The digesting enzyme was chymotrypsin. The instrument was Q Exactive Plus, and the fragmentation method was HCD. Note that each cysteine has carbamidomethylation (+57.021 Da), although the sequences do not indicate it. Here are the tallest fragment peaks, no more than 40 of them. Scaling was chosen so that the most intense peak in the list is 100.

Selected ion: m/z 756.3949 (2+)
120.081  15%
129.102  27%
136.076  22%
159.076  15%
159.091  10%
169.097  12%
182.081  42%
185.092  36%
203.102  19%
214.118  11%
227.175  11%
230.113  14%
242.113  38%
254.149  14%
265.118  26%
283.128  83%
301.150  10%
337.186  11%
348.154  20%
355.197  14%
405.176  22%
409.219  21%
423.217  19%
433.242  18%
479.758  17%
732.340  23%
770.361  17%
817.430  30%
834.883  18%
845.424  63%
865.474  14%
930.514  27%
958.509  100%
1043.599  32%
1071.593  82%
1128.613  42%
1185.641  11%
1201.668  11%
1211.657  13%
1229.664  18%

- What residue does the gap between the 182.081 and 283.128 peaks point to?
  The separation is 101.047, consistent with threonine (T) at residue mass 101.048.

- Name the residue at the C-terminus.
  Tyrosine, symbol Y.

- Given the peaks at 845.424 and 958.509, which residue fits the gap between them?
  Delta = 113.085; match: leucine or isoleucine (L/I) (residue mass 113.084).

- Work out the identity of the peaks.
  182.081 is y1+, 283.128 is y2+, 732.340 is b6+, 845.424 is b7+, 423.217 is b7++, 958.509 is b8+, 479.758 is b8++, 1071.593 is b9+, 1128.613 is b10+, 1229.664 is b11+, 265.118 is y2-H2O+, 1211.657 is b11-H2O+, 817.430 is a7+, 930.514 is a8+, 1043.599 is a9+, 1201.668 is a11+, 159.076 is GT internal, 185.092 is TT-H2O internal, 203.102 is TT internal, 227.175 is IL internal, 120.081 is imm(F), 136.076 is imm(Y)

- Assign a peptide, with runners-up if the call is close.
  AFRDQNILLGTTY
Match probability: 99%
Other candidates: none close